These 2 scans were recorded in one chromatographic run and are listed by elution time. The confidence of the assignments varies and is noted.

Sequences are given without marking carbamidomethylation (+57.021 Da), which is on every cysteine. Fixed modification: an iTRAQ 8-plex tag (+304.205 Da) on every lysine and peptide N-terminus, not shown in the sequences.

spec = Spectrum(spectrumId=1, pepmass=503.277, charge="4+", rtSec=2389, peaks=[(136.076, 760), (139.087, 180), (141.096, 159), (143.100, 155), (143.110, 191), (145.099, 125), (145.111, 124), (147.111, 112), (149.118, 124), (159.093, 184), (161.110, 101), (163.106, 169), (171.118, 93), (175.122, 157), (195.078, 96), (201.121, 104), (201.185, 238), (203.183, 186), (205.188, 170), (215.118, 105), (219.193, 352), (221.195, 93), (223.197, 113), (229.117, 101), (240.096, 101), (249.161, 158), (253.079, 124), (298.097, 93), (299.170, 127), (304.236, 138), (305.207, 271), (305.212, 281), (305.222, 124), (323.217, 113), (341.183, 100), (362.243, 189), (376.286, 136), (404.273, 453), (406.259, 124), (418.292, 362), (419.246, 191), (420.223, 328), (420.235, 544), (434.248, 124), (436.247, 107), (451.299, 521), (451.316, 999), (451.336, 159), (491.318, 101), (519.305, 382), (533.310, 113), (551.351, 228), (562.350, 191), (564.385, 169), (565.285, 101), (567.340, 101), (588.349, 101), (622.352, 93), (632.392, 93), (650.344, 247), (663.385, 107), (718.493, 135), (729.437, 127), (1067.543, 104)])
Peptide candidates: unknown
Precursor neutral mass: 2009.079 Da

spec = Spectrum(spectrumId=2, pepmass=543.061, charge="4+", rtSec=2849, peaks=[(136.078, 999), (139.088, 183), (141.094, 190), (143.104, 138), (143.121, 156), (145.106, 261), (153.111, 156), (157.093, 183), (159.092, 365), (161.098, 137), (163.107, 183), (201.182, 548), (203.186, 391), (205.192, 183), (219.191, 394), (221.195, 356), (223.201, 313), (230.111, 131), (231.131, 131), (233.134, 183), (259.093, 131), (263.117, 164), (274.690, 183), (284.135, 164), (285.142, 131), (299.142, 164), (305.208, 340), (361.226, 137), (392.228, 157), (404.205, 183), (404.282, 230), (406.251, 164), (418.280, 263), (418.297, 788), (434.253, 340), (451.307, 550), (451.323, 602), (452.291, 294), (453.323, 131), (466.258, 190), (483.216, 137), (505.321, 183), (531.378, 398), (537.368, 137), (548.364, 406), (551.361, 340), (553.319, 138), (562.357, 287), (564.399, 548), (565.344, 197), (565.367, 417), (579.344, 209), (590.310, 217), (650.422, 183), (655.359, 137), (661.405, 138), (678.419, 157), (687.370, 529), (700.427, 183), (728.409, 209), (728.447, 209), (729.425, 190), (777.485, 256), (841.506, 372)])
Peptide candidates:
- LFYIYTSGTTGLPK (prob. 60%)
Precursor neutral mass: 2168.215 Da
Fragment matches: 136.08 -> Imm-Y; 418.30 -> b(1); 451.32 -> y(1); 565.37 -> b(2); 548.36 -> y(2); 841.51 -> b(4); 700.43 -> a(3); 274.69 -> y(2) 2+; 537.37 -> a(2)

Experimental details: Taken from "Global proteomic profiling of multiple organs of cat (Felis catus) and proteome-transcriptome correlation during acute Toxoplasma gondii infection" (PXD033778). Sampled organism(s): Felis catus. Recorded for this sample: time: 7 days post-infection. The digest was prepared with trypsin. The instrument used was TripleTOF 5600.